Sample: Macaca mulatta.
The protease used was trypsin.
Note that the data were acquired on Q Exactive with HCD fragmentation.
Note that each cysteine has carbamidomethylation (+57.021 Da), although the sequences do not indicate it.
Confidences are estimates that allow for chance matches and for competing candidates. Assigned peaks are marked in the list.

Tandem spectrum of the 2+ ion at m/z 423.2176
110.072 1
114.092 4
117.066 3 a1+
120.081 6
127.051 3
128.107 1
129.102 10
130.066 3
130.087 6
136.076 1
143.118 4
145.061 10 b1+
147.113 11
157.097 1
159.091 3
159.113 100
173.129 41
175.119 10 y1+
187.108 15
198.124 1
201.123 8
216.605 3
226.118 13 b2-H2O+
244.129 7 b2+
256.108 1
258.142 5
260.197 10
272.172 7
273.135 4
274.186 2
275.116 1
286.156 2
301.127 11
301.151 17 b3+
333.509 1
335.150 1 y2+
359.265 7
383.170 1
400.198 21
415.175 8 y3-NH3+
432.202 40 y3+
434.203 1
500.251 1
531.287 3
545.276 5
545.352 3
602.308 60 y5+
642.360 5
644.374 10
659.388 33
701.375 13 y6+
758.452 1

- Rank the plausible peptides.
  #1 (+43.01)-TVGLPCR, 90%

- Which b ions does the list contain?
  b1, b2 and b3.

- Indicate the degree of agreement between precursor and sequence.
  Calculated m/z: 423.2185; error: -2.2 ppm.

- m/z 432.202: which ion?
  For m/z 432.202, the assignment is y3+: the last 3 residues (PCR), charge 1+.

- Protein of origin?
  Ig-like domain-containing protein (F7HL06), residues 135 to 141 (other genes whose proteins hold it: 7).